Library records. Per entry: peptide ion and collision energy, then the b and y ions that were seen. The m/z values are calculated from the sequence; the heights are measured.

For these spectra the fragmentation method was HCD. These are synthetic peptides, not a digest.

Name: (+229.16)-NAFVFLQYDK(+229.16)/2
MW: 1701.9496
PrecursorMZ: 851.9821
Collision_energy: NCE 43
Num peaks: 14
344.2131 100 b1
376.2757 90 y1
415.2502 97 b2
491.3027 15 y2
562.3187 84 b3
654.3660 13 y3
661.3871 39 b4
782.4246 8 y4
808.4555 21 b5
895.5087 5 y5
921.5396 5 b6
1042.5770 3 y6
1049.5981 2 b7
1141.6455 1 y7

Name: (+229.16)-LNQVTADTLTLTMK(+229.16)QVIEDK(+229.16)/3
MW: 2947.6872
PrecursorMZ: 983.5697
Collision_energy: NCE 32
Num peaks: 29
343.2543 50 b1
376.2757 100 y1
457.2972 17 b2
491.3027 28 y2
620.3453 27 y3
659.4108 14 y7++
684.4242 32 b4
724.9310 9 y8++
733.4293 24 y4
775.4548 23 y9++
785.4719 14 b5
831.9969 16 y10++
832.4977 29 y5
856.5090 10 b6
882.5207 10 y11++
960.5563 21 y6
971.5359 36 b7
989.5865 49 y13++
995.0764 26 b14++
1059.1057 18 b15++
1072.5836 10 b8
1082.6187 11 y15++
1108.6399 23 b16++
1133.1425 37 y16++
1182.6766 18 y17++
1229.7032 16 b18++
1246.7059 9 y18++
1287.2167 56 b19++
1303.7274 13 y19++

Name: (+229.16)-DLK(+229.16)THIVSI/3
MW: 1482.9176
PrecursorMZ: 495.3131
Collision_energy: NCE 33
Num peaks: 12
110.0706 5 imm. H
132.1019 2 y1
219.1339 8 y2
318.2024 1 y3
408.2732 2 b3++
458.7970 16 b4++
513.8291 5 y7++
527.3265 100 b5++
570.3711 3 y8++
583.8685 19 b6++
633.4027 6 b7++
676.9188 1 b8++